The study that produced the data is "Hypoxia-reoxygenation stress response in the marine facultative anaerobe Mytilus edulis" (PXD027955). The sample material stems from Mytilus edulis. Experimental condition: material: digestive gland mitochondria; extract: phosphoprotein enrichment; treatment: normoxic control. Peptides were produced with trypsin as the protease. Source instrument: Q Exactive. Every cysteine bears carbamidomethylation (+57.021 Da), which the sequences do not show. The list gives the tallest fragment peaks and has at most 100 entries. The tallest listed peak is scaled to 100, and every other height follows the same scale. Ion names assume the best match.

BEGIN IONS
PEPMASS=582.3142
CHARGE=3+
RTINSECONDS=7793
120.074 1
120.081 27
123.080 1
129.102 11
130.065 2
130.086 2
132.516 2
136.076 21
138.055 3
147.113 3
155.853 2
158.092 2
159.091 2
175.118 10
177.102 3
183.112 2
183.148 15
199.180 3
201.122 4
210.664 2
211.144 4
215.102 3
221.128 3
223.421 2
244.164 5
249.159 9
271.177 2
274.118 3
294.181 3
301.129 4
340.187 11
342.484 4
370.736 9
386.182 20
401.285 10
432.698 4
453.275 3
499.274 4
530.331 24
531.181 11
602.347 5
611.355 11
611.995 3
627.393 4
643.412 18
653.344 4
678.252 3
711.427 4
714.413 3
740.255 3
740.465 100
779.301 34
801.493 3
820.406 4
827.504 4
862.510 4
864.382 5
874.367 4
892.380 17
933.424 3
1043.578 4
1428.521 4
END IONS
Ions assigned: 175.12 = y(1) | 401.29 = y(3) | 530.33 = y(4) | 643.41 = y(5) | 740.47 = y(6) | 370.74 = y(6)++ | 386.18 = b(3) | 779.30 = b(6) | 892.38 = b(7) | 158.09 = y(1)-NH3 | 271.18 = y(2)-NH3 | 874.37 = b(7)-H2O | 221.13 = a(2) | 864.38 = a(7) | 183.15 = internal IP-CO | 211.14 = internal IP | 301.13 = internal HY | 340.19 = internal PIE | 531.18 = internal HYDD | 120.08 = immonium F | 136.08 = immonium Y
Suggested sequence: TFHYDDIIPIEILR
Chance of being right: 0.99
Close rivals: -
Chemical formula: C82H125N19O23
Explained intensity: 70%
Bond coverage: 8 of 13
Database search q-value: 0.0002
Precursor neutral mass: 1743.921 Da
Residues whose order the peaks leave open: T1-H3, Y4-D6